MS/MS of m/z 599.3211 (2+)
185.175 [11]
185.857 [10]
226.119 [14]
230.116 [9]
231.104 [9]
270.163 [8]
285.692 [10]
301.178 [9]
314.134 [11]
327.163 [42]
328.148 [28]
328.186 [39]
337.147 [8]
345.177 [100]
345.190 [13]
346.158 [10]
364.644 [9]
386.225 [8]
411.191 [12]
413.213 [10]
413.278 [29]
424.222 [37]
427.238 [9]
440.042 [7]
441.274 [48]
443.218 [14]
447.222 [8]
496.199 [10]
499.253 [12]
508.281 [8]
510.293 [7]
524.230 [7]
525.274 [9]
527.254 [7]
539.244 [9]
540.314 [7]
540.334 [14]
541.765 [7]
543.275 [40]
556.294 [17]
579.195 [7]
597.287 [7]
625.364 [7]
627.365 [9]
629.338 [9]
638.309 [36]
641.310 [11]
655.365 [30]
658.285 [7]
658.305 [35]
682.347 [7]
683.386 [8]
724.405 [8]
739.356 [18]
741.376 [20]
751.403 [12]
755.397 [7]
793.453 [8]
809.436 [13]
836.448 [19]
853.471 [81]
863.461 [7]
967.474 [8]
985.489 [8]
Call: VLDIVDPTPQT, probability 99%
Modifications: none; Chemical formula: C53H88N12O19; Matched intensity: 58%; Bonds covered: 6 of 10; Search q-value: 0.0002; Termini: one end was not made by the enzyme; Order not fixed by the main ion series: V1-L2, P7-T8, P9-T11
Labelled peaks: 345.177 -> y3; 543.275 -> y5; 658.305 -> y6; 985.489 -> y9; 328.186 -> b3; 441.274 -> b4; 540.334 -> b5; 655.365 -> b6; 853.471 -> b8; 230.116 -> y2-H2O; 327.163 -> y3-H2O; 328.148 -> y3-NH3; 525.274 -> y5-H2O; 739.356 -> y7-H2O; 967.474 -> y9-H2O; 413.278 -> a4; 226.119 -> int. PQ; 314.134 -> int. DPT; 411.191 -> int. DPTP; 424.222 -> int. PTPQ

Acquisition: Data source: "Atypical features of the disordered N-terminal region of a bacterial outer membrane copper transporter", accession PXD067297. Sample source (organism): Caulobacter vibrioides NA1000. Conditions of this sample: strain: NA1000; medium: PYE. Proteins were subjected to digestion with trypsin. Instrument for these spectra: timsTOF Pro.